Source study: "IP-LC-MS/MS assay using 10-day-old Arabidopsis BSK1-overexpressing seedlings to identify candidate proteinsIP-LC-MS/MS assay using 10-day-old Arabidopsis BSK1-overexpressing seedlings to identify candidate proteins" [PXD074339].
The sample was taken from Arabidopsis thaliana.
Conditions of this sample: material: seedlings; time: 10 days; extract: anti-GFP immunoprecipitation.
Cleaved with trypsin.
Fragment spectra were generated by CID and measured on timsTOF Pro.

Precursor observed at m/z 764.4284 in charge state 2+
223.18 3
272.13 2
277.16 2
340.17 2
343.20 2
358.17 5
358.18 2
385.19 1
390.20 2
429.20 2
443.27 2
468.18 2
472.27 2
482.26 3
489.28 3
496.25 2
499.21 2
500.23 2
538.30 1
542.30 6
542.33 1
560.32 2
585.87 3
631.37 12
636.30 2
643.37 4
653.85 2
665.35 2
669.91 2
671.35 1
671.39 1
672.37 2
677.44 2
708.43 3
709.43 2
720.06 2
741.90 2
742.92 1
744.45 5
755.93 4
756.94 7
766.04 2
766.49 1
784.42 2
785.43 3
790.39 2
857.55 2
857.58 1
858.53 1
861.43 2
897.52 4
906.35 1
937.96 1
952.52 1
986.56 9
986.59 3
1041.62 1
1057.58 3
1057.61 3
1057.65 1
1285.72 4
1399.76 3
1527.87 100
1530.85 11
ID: GK[Carbamidomethyl]DLAELIAAGREK - 35%; else [Carbamidomethyl]-GKDLAELIAAGREK - 35%; else something else - 30%
The fragments leave the site open.
Precursor neutral mass: 1526.842 Da
Assignments for the first candidate:
489.28	y4+
560.32	y5+ +A
631.37	y6+ +A
744.45	y7+ +I
857.55	y8+ +L
986.56	y9+ +E
1057.61	y10+ +A
1285.72	y12+ +DL
643.37	y12++
358.17	b3+ +GK[Carbamidomethyl]D
542.30	b5+ +LA
671.35	b6+ +E
784.42	b7+ +L
897.52	b8+ +I
755.93	p-NH3++
1527.87	p+